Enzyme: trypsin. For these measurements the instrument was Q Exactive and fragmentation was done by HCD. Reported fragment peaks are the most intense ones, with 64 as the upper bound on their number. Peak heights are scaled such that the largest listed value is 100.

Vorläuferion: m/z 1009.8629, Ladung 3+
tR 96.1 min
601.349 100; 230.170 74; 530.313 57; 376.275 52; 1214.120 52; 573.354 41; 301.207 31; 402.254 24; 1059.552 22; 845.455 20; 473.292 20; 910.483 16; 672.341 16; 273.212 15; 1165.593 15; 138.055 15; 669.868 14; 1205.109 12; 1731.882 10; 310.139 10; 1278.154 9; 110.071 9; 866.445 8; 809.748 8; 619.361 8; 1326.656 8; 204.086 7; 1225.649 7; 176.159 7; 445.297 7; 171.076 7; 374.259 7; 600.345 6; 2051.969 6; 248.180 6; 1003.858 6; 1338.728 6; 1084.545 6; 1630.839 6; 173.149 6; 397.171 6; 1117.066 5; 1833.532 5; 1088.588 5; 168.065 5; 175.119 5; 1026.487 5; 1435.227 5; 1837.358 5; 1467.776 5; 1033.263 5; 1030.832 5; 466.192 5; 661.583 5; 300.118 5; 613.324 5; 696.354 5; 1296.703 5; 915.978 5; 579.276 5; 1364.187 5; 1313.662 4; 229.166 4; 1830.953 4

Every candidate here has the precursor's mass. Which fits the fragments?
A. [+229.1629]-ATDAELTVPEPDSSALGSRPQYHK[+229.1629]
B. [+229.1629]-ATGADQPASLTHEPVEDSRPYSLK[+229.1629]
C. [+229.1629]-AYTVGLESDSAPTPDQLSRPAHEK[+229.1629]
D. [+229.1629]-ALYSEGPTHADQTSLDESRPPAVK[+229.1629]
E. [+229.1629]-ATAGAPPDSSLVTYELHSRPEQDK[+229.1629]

E
Tally of matched b and y ions: 6 for A, 7 for B, 5 for C, 4 for D and 31 for E.

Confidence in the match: confident, 99%
Explained peaks: 601.35 (b5), 230.17 (intact tag), 530.31 (b4), 376.28 (y1), 1214.12 (y19 2+), 573.35 (a5), 301.21 (b1), 402.25 (b2), 1059.55 (y16 2+), 845.46 (y5), 473.29 (b3), 910.48 (b8), 273.21 (a1), 1165.59 (y18 2+), 669.87 (y9 2+), 1205.11 (b21 2+), 1731.88 (y12), 310.14 (PPD internal), 1278.15 (y21 2+), 110.07 (immonium H), 866.45 (y12 2+), 619.36 (y3), 1326.66 (b23 2+), 1225.65 (y8), 445.30 (a3), 374.26 (a2), 1003.86 (prec-H2O 3+), 1338.73 (y9), 1084.55 (b10), 1630.84 (y11), 397.17 (PPDS internal), 1117.07 (y17 2+), 1088.59 (y7), 1467.78 (y10), 300.12 (PDS internal), 613.32 (y8 2+), 1296.70 (b12), 915.98 (y13 2+), 1364.19 (y23 2+), 1313.66 (y22 2+), 1830.95 (y13)